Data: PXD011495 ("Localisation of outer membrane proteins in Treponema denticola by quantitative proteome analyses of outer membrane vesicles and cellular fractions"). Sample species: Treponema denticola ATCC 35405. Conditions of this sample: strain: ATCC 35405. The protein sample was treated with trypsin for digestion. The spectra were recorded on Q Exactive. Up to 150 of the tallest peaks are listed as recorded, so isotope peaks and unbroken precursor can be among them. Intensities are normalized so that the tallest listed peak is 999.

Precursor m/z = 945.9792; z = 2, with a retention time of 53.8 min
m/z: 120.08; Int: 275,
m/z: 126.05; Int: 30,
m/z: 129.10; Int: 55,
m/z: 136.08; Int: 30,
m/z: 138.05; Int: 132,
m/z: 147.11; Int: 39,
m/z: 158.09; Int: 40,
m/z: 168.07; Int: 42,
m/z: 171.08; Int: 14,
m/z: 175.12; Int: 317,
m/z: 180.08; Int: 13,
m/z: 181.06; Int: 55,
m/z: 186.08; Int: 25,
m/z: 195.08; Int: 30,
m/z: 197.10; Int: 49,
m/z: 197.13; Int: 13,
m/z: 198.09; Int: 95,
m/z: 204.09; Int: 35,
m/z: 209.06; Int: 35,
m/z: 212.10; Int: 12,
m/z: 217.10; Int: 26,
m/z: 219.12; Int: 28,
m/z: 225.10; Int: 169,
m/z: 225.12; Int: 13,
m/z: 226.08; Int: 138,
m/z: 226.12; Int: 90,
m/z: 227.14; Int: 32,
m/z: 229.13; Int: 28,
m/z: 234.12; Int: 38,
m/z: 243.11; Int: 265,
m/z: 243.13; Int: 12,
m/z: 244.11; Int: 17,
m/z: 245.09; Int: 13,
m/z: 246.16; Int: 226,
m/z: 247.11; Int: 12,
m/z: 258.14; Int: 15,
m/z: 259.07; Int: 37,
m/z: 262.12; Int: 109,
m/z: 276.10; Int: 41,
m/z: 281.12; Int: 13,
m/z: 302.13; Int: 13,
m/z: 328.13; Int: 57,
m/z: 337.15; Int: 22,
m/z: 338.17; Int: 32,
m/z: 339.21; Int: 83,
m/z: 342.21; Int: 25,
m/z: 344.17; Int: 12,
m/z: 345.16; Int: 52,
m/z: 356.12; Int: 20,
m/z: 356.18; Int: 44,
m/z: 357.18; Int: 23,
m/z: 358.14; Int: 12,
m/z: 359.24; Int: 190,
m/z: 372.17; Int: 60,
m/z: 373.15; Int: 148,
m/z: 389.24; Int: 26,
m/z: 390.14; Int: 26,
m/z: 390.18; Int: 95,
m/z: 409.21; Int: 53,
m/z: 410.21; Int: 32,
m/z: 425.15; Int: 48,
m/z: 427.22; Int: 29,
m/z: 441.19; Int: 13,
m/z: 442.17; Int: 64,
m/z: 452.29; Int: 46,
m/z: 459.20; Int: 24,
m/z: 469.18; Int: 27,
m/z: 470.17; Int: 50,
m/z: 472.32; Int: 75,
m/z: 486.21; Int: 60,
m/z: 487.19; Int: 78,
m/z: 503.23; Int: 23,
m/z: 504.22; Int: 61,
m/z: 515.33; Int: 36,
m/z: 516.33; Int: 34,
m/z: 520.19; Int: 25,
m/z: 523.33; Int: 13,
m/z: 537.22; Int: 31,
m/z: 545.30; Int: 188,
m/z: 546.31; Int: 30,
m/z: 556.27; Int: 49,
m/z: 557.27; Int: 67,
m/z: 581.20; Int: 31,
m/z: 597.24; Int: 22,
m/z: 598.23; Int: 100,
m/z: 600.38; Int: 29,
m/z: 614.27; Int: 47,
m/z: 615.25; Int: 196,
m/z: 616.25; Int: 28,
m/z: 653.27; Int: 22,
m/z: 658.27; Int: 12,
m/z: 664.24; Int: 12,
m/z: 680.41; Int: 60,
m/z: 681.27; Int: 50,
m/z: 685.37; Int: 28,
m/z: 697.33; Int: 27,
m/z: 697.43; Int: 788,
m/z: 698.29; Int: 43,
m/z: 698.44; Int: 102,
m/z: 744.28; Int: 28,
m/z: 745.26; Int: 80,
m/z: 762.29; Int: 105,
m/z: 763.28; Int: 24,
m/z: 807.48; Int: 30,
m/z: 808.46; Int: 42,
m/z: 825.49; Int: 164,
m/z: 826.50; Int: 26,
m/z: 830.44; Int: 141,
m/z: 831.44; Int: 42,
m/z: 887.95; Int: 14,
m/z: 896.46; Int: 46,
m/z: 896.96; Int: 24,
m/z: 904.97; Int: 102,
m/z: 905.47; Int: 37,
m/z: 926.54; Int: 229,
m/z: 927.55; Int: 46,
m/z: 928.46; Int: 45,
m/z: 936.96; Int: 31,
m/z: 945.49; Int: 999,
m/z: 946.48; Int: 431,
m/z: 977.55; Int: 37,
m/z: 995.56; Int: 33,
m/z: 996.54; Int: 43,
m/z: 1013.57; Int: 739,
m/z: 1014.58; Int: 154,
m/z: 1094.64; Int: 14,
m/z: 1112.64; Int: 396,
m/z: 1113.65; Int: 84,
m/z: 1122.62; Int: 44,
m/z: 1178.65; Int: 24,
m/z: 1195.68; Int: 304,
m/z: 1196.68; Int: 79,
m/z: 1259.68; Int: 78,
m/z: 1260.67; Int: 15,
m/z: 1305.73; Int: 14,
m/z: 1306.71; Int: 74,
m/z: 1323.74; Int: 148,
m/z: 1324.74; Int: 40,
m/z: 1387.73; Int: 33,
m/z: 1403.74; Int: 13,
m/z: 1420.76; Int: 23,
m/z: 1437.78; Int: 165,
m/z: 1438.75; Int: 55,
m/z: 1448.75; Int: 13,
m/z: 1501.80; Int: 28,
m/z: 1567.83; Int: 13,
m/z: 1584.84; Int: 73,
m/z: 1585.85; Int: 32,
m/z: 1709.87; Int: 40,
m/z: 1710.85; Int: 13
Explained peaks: 175.12 -> y1, 246.16 -> y2, 359.24 -> y3, 472.32 -> y4, 600.38 -> y5, 697.43 -> y6, 825.49 -> y7, 926.54 -> y8, 1013.57 -> y9, 1112.64 -> y10, 1259.68 -> y11, 1387.73 -> y12, 243.11 -> b2, 504.22 -> b4, 158.09 -> y1-NH3, 229.13 -> y2-NH3, 342.21 -> y3-NH3, 680.41 -> y6-NH3, 995.56 -> y9-H2O, 996.54 -> y9-NH3, 1094.64 -> y10-H2O, 1195.68 -> y11-CH4SO, 1323.74 -> y12-CH4SO, 685.37 -> y12-H2O²⁺, 1437.78 -> y13-CH4SO, 1584.84 -> y14-CH4SO, 225.10 -> b2-H2O, 226.08 -> b2-NH3, 372.17 -> b3-H2O, 373.15 -> b3-NH3, 486.21 -> b4-H2O, 487.19 -> b4-NH3, 614.27 -> b5-H2O, 615.25 -> b5-NH3, 762.29 -> b6-NH3, 936.96 -> p-H2O²⁺, 226.12 -> int(QP), 234.12 -> int(NF-CO), 262.12 -> int(NF), 276.10 -> int(QM[+15.9949]), 390.14 -> int(NQM[+15.9949]), 452.29 -> int(PQLI), 523.33 -> int(PQLIA), 537.22 -> int(FNQM[+15.9949]), 120.08 -> immonium F, 244.11 -> b2 isotope, 698.44 -> y6 isotope, 826.50 -> y7 isotope, 927.55 -> y8 isotope, 1014.58 -> y9 isotope, 1113.65 -> y10 isotope, 1196.68 -> y11-CH4SO isotope, 1324.74 -> y12-CH4SO isotope, 1585.85 -> y14-CH4SO isotope
Best match: QNFNQM[+15.9949]VSTQPQLIAR (confidence 99%)
Chemical formula: C80H131N25O26S | Calculated mass: 1889.9418 Da | Explained intensity: 58% | Backbone bonds with an ion: 13 of 15 | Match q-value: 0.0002 | From protein: Cyclic nucleotide-binding protein (TDE_0067, Q73RM1) | Residues: 275-290 | Observed mass: 1889.944 Da